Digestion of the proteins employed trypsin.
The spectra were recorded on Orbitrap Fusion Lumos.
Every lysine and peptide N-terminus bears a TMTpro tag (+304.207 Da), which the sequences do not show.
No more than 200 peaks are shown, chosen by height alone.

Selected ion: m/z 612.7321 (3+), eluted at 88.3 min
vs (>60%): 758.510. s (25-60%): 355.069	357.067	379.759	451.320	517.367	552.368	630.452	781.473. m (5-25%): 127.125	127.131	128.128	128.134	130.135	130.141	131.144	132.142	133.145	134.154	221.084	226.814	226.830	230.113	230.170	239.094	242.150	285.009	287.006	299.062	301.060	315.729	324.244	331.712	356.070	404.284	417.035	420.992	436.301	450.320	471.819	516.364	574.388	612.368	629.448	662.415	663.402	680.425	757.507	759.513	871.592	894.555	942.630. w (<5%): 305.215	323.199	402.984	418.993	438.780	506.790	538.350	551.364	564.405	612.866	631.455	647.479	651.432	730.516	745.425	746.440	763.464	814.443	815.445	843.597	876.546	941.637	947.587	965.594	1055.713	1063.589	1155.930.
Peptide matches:
- VLLQLALTQTK [0.99]
Modified residues: only the fixed ones
Monoisotopic mass: 1835.1741 Da
Precursor mass error: +0.2 ppm
Intensity explained: 58%
Labelled peaks:
451.320,y1+
552.368,y2+
680.425,y3+
781.473,y4+
894.555,y5+
965.594,y6+
404.284,b1+
517.367,b2+
630.452,b3+
758.510,b4+
871.592,b5+
942.630,b6+
1055.713,b7+
662.415,y3-H2O+
663.402,y3-NH3+
331.712,y3-H2O++
763.464,y4-H2O+
876.546,y5-H2O+
438.780,y5-H2O++
947.587,y6-H2O+
730.516,a4+
843.597,a5+
230.113,internal TQ
242.150,internal LQ
305.215,intact tag
127.125,tag reporter
127.131,tag reporter
128.128,tag reporter
128.134,tag reporter
130.135,tag reporter
130.141,tag reporter
131.144,tag reporter
132.142,tag reporter
133.145,tag reporter
134.154,tag reporter
631.455,b3+ 13C
759.513,b4+ 13C